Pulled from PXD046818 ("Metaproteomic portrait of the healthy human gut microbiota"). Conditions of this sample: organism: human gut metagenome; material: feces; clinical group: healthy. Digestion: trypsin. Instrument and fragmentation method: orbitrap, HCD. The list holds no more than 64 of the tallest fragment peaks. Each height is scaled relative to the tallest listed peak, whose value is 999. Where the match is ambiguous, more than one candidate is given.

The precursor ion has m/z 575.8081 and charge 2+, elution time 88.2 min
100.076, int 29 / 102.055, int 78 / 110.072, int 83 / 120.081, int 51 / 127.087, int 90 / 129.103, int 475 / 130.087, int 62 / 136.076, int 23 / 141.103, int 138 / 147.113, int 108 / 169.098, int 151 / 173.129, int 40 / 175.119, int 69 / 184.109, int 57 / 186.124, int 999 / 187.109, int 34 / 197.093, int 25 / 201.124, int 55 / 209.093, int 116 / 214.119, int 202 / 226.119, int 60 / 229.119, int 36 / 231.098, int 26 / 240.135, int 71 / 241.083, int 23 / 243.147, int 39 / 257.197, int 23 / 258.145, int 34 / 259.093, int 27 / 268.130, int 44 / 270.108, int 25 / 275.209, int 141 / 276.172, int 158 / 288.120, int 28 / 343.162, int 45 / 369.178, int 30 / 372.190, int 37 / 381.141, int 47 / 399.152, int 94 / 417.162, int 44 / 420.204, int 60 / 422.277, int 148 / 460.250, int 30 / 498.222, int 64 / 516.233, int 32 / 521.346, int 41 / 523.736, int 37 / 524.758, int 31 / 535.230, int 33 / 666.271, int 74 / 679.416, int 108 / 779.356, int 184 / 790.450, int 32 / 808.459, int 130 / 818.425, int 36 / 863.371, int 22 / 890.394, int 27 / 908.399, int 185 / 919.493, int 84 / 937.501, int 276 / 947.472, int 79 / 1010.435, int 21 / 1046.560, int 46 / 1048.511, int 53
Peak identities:
- y1, 147.113
- y2, 275.209
- y3, 422.277
- y4, 521.346
- y6, 679.416
- y7, 808.459
- y8, 937.501
- b2, 214.119
- b3, 343.162
- y1-H2O, 129.103
- y1-NH3, 130.087
- y2-H2O, 257.197
- y7-H2O, 790.450
- y8-H2O, 919.493
- y8-H2O++, 460.250
- b2-NH3, 197.093
- a2, 186.124
- int TV-CO, 173.129
- int TV, 201.124
- int VE, 229.119
- int EE-CO, 231.098
- int GTV-H2O, 240.135
- int EE-H2O, 241.083
- int GTV, 258.145
- int EE, 259.093
- int EGT-H2O, 270.108
- int FK, 276.172
- int EGT, 288.120
- int EEGT, 417.162
- immonium E, 102.055
- immonium F, 120.081
ID: NVEEGTVFKK [very strong, 99%]
Chemical formula: C51H83N13O17
Matched intensity: 63%
Bonds covered: 7 of 9
Observed mass: 1149.602 Da
Likely also present: NKELMDNMR/2 at m/z 575.77, with y1 175.119, b2 243.147, b3 372.190, y3 420.204, y4 535.230, y5 666.271, y6 779.356, y7 908.399